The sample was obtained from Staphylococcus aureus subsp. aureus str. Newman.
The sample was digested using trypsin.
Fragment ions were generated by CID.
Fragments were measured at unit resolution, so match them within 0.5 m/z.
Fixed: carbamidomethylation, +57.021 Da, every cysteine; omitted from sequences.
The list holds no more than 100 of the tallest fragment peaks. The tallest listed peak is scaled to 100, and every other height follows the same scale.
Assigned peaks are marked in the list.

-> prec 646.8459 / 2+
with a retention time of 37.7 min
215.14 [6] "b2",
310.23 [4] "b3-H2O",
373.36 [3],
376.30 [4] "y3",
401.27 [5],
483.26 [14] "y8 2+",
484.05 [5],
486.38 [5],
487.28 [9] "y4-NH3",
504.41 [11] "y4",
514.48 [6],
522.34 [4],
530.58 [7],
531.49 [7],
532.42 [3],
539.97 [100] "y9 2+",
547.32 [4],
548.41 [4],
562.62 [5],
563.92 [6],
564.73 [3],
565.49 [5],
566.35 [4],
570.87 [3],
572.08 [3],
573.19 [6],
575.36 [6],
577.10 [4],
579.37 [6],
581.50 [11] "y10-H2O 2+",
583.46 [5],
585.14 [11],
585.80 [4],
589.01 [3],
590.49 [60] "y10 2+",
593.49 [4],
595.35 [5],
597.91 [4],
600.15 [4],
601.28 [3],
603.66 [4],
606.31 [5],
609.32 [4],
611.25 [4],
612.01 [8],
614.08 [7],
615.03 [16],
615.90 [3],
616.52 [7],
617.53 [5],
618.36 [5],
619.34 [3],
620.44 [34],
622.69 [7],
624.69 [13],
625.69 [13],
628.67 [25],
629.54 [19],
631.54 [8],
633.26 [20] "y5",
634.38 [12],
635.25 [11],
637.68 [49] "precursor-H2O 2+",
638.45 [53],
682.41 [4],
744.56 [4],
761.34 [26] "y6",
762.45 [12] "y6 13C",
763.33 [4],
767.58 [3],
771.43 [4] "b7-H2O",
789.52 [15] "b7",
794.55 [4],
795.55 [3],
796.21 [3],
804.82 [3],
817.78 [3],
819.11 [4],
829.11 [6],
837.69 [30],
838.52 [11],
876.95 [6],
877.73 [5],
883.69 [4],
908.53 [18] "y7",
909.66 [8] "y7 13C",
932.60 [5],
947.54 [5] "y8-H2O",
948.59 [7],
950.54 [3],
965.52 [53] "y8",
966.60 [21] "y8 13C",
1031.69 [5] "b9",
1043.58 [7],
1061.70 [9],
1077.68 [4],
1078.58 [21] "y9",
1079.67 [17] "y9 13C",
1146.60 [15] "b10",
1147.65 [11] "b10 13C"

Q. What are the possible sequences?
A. ITIGFKEQNDK
Estimated probability: 99%

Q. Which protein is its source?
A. Histidinol-phosphate aminotransferase (hisC, A6QF32), residues 331 to 341.